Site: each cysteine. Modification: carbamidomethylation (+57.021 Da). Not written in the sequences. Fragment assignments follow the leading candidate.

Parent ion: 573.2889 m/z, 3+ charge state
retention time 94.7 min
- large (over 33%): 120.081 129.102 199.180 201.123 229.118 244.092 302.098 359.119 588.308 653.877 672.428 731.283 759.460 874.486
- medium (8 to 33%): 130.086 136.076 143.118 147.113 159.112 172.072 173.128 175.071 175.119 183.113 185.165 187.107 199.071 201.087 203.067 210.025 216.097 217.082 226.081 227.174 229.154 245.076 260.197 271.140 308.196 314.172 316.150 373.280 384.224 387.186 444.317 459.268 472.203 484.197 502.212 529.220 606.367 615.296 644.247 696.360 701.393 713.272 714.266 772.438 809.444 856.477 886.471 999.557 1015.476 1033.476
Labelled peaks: 129.102 y1-H2O, 130.086 y1-NH3, 147.113 y1, 216.097 a2, 226.081 b2-H2O, 244.092 b2, 260.197 y2, 314.172 int EAL, 316.150 int DSL, 359.119 b3, 373.280 y3, 387.186 int SVEA, 444.317 y4, 472.203 b4, 529.220 b5, 644.247 b6, 672.428 y6, 713.272 b7-H2O, 731.283 b7, 759.460 y7, 856.477 y8-H2O, 874.486 y8
Shortlist:
- NEDLGDSLDSVEALLK (prob. 0.99)
Modified residues: none
Precursor mass error: +1.8 ppm
Matched intensity: 44%
Cleavages seen: 13 of 15
Residues whose order the peaks leave open: N1-E2, V11-E12

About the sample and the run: This sample is of Homo sapiens origin. Sample conditions: material: lung tissue; clinical group: adjacent non-malignant lung tissue; method: nanoLC-MS/MS, Q Exactive Plus, data-dependent, label-free. The experiment used HCD for fragmentation.